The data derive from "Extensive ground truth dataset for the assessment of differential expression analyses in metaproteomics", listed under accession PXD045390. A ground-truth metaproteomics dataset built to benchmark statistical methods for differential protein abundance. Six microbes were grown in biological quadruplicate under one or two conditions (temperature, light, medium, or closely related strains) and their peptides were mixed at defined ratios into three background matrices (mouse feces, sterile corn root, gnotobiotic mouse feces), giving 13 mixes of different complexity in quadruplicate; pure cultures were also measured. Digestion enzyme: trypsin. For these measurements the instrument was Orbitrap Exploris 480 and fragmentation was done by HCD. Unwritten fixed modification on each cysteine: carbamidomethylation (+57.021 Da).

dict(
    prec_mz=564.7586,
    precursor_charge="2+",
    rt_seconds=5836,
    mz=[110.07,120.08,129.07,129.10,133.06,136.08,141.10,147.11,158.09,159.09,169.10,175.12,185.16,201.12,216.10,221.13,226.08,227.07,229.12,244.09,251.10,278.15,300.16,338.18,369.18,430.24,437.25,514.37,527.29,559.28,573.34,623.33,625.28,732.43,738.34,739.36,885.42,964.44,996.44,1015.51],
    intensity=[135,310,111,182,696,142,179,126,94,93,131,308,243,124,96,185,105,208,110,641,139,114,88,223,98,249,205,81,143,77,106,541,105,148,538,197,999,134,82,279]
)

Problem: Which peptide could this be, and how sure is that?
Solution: DQFDWVYR
How sure: secure

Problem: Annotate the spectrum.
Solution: 120.08 [Imm-F]; 136.08 [Imm-Y]; 158.09 [y1-NH3]; 159.09 [Imm-W]; 175.12 [y1]; 216.10 [a2]; 226.08 [b2-H2O]; 227.07 [b2-NH3]; 244.09 [b2]; 338.18 [y2]; 437.25 [y3]; 623.33 [y4]; 885.42 [y6]

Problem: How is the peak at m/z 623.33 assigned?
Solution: Ion: y4. m/z: 623.33. Corresponds to the last 4 residues (WVYR), charge 1+.

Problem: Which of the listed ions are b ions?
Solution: b2.